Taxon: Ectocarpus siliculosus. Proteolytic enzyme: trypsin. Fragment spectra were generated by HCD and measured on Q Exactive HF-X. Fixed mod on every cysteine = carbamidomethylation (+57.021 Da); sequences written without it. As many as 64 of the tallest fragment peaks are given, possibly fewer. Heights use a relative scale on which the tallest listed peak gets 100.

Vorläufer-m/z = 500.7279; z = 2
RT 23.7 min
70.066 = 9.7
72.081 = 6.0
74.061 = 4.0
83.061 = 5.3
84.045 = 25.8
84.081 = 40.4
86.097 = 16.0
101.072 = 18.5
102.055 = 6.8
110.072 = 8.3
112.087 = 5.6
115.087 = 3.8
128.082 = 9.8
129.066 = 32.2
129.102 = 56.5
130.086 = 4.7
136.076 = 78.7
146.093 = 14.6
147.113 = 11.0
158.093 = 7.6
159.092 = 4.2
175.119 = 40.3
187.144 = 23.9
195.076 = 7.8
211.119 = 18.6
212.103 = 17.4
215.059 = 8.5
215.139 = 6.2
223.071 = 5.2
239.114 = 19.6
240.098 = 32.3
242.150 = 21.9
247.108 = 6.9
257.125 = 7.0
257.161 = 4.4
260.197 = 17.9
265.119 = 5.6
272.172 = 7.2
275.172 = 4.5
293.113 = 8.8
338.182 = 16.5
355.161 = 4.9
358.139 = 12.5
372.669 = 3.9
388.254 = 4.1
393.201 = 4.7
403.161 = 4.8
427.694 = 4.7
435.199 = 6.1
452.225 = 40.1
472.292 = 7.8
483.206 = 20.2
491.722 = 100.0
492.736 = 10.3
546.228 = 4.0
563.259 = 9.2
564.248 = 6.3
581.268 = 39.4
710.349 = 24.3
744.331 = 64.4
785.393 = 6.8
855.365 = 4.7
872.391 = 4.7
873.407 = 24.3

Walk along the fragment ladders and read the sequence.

The neutral mass of the precursor (m/z 500.7279, 2+) is 999.441 Da.

Stepping through the y ions from the C-terminus, beginning from water plus a proton (19.018):
y1 175.119: +156.101 = R
y2 338.182: +163.063 = Y
y3 452.225: +114.043 = N
y4 581.268: +129.043 = E
y5 744.331: +163.063 = Y
y6 872.391: +128.060 = Q
Gap between the last y ion and the whole peptide (MH+): 128.06 = Q

The peptide matched here is QQYENYR; its mass is calculated as 999.441 Da.

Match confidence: near certain, 99%
Marked peaks:
| m/z | ion |
|---|---|
| 175.119 | y1 |
| 338.182 | y2 |
| 452.225 | y3 |
| 581.268 | y4 |
| 744.331 | y5 |
| 372.669 | y5^2+ |
| 872.391 | y6 |
| 257.125 | b2 |
| 158.093 | y1-NH3 |
| 435.199 | y3-NH3 |
| 563.259 | y4-H2O |
| 855.365 | y6-NH3 |
| 427.694 | y6-H2O^2+ |
| 239.114 | b2-H2O |
| 240.098 | b2-NH3 |
| 403.161 | b3-NH3 |
| 101.072 | a1 |
| 491.722 | p-H2O^2+ |
| 265.119 | internal YE-CO |
| 293.113 | internal YE |
| 84.045 | imm(E-H2O) |
| 102.055 | imm(E) |
| 112.087 | imm(R-NH3) |
| 136.076 | imm(Y) |